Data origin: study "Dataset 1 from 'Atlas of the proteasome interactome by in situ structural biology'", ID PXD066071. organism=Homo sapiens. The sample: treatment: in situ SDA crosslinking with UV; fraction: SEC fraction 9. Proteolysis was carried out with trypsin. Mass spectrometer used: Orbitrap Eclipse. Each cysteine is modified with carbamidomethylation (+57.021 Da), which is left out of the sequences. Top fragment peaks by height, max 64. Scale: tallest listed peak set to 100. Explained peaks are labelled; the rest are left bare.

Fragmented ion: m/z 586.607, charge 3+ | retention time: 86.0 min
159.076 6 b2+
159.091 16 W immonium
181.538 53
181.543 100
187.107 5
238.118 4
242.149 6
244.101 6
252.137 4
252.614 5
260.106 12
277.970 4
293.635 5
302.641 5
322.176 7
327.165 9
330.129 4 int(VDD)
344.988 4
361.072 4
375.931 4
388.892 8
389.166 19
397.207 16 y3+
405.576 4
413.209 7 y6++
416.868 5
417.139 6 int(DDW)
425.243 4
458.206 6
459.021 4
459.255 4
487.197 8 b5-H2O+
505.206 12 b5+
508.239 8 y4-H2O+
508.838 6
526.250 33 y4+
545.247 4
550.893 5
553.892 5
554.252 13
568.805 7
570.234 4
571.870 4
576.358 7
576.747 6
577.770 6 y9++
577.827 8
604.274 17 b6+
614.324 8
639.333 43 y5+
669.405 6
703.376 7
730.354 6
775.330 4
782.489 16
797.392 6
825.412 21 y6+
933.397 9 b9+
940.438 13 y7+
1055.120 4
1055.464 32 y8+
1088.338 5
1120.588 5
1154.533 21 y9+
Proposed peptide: SAMQSVVDDWIESYK
Est. probability: 0.99
Modified residues: none; Chemical formula: C77H116N18O27S; Monoisotopic mass: 1756.7978 Da; Bonds covered: 9 of 14; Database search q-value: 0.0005; Measured neutral mass: 1756.799 Da